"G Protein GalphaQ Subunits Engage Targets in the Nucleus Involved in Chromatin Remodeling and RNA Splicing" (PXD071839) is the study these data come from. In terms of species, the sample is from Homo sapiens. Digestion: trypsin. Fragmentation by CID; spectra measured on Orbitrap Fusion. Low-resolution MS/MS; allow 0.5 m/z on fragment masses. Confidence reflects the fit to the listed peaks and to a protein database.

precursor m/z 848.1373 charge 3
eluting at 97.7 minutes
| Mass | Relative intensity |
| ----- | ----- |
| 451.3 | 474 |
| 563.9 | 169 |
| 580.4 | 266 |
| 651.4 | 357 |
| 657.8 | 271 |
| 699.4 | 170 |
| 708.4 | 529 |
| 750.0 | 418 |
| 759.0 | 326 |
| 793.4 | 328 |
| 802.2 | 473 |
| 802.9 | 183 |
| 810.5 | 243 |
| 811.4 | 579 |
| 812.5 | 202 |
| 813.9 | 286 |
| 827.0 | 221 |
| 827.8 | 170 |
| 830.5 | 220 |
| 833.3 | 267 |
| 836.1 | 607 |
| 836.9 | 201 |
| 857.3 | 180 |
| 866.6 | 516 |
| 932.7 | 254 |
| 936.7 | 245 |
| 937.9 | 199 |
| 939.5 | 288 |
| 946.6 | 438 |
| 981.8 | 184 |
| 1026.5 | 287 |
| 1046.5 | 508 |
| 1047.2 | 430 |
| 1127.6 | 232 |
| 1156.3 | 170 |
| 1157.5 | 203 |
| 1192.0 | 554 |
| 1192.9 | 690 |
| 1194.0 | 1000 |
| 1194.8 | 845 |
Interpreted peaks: 811.4 y4, 708.4 b7^2, 866.6 b2 or b10^2, 1046.5 b13^2, 451.3 y1, 802.2 b9^2, 946.6 b11^2, 750.0 b8-H2O^2, 651.4 y3, 793.4 b9-H2O^2 or y4-H2O, 759.0 b8^2, 939.5 y5, 1026.5 y6, 580.4 y2, 1127.6 y7, 812.5 y4 13C, 981.8 b12^2, 699.4 b7-H2O^2, 563.9 b4^2
Plausible peptides: {"[+304.2071]-K[+304.2071]ELFSTTTSQC[+57.0215]AEK[+304.2071]": "99%"}
Chemical formula: C92[13C]21H187N21[15N]6O35S | Calculated mass: 2541.3930 Da | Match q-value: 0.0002 | Protein: WD repeat-containing protein 91 (WDR91, A4D1P6) | Species: Homo sapiens | Observed mass: 2541.390 Da